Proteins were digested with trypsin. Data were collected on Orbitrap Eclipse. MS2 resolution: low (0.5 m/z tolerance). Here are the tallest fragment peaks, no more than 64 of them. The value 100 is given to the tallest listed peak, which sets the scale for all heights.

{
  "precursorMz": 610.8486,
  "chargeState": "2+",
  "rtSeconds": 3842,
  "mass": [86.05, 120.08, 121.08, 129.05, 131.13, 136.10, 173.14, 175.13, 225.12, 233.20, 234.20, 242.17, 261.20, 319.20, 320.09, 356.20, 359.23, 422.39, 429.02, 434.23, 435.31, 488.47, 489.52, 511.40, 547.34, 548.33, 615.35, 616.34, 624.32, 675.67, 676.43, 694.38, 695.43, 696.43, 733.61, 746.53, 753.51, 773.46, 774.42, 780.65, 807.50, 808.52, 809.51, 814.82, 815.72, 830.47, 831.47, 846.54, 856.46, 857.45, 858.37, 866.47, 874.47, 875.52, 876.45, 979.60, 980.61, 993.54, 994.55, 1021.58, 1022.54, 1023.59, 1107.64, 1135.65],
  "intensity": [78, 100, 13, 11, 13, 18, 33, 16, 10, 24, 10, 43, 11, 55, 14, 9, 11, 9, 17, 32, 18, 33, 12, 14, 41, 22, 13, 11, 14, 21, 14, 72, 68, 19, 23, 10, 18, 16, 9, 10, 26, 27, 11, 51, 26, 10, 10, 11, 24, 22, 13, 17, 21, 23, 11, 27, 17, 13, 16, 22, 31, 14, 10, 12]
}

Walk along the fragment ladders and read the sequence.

A precursor at m/z 610.8486 with charge 2+ means a neutral mass of 1219.683 Da.

For the y series, read from the C-terminus and start from water plus a proton (19.018):
y 511.40: +492.38 = unidentified residues
y 624.32: +112.92 = L/I
y 753.51: +129.19 = E
y 866.47: +112.96 = L/I
y 979.60: +113.13 = L/I
y 1107.64: +128.04 = K/Q
Remainder from the last y ion to MH+: 113.05 = L/I

Result: L(K/Q)LLEL[492.38], incomplete where a mass is shown. Any L could be I.

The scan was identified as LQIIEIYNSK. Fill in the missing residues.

492.38: YNSK, 492.233 by calculation
The whole peptide comes to 1219.681 Da, against 1219.683 measured.

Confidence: 99%
Ion assignments: 511.40 is y4+; 624.32 is y5+; 753.51 is y6+; 866.47 is y7+; 434.23 is y7++; 979.60 is y8+; 1107.64 is y9+; 242.17 is b2+; 129.05 is y1-H2O+; 225.12 is b2-NH3+; 856.46 is b7-NH3+; 136.10 is immonium Y; 980.61 is y8+ 13C